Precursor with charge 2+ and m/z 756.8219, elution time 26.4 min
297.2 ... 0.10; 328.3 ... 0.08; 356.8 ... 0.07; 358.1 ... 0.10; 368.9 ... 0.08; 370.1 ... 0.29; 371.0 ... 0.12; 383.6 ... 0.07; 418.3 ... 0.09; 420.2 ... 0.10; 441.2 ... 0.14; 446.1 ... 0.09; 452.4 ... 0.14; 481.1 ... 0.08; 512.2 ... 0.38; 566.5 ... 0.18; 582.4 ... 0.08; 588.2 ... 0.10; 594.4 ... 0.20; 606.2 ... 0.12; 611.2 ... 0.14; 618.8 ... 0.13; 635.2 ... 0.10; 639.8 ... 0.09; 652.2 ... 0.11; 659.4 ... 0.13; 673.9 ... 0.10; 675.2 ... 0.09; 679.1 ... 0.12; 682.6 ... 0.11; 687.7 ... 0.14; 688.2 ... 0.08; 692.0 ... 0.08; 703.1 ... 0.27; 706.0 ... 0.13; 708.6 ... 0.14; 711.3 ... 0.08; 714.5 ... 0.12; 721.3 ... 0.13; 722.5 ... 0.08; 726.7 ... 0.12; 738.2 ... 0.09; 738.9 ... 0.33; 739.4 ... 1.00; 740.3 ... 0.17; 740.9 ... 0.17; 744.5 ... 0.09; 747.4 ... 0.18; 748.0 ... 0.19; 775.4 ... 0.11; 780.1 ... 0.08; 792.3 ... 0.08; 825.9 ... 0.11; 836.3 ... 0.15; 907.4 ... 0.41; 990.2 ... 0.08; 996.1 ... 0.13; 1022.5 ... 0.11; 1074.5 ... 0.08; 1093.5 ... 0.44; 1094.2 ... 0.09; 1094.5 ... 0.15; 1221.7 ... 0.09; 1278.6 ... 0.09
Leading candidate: YAGGAADADESSAEAK (confidence 99%)
Formula: C61H93N17O28
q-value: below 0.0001
Protein: Ras GTPase-activating protein (AB1Y20_018346, A0AB34JPB9)
Location: 503-518
Organism: Prymnesium parvum
Precursor neutral mass: 1511.629 Da
Annotation: 418.3 is y4, 420.2 is b5, 512.2 is y10^2+, 588.2 is b7-H2O, 606.2 is b7, 639.8 is y14^2+, 659.4 is b8-H2O, 675.2 is y15^2+, 721.3 is y7, 748.0 is parent-H2O^2+, 792.3 is b9, 836.3 is y8, 907.4 is y9, 990.2 is b11-H2O, 1022.5 is y10, 1093.5 is y11, 1221.7 is y13, 1278.6 is y14

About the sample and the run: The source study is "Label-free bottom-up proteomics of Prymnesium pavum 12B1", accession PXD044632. This one is from Prymnesium parvum. Sample details: strain: 12B1; material: lyophilized cell pellet; extract: tryptic peptides (urea/SDS lysate). Enzyme: trypsin. Peptides were fragmented with CID and the spectra were recorded on Orbitrap Fusion. Fragment tolerance: 0.5 m/z.